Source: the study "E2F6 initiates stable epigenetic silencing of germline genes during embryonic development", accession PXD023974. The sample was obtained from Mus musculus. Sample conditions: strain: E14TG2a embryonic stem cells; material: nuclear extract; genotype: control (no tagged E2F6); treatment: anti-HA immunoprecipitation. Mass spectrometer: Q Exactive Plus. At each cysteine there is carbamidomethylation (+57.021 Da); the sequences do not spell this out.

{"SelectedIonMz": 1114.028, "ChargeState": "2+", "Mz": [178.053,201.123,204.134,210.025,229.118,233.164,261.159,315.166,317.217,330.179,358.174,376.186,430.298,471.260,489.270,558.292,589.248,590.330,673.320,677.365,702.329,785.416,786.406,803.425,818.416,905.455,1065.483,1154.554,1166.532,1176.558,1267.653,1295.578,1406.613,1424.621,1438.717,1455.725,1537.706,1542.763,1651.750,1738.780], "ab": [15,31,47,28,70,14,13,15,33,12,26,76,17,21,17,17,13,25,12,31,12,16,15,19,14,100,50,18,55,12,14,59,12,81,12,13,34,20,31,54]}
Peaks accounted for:
| m/z | ion |
|---|---|
| 204.134 | y2 |
| 317.217 | y3 |
| 430.298 | y4 |
| 590.330 | y5 |
| 677.365 | y6 |
| 905.455 | y8 |
| 1065.483 | y9 |
| 1166.532 | y10 |
| 1295.578 | y11 |
| 1424.621 | y12 |
| 1537.706 | y13 |
| 1651.750 | y14 |
| 1738.780 | y15 |
| 229.118 | b2 |
| 376.186 | b3 |
| 489.270 | b4 |
| 803.425 | b7 |
| 1406.613 | y12-H2O |
| 358.174 | b3-H2O |
| 471.260 | b4-H2O |
| 558.292 | b5-H2O |
| 673.320 | b6-NH3 |
| 785.416 | b7-H2O |
| 786.406 | b7-NH3 |
| 201.123 | a2 |
| 233.164 | internal-FL-CO |
| 261.159 | internal-FL |
| 315.166 | internal-LSN |
| 589.248 | internal-PMSCI |
| 702.329 | internal-PMSCIL |
Putative peptide: EVFLSNLEETCPMSCILGK - high, 99%
Organism: Mus musculus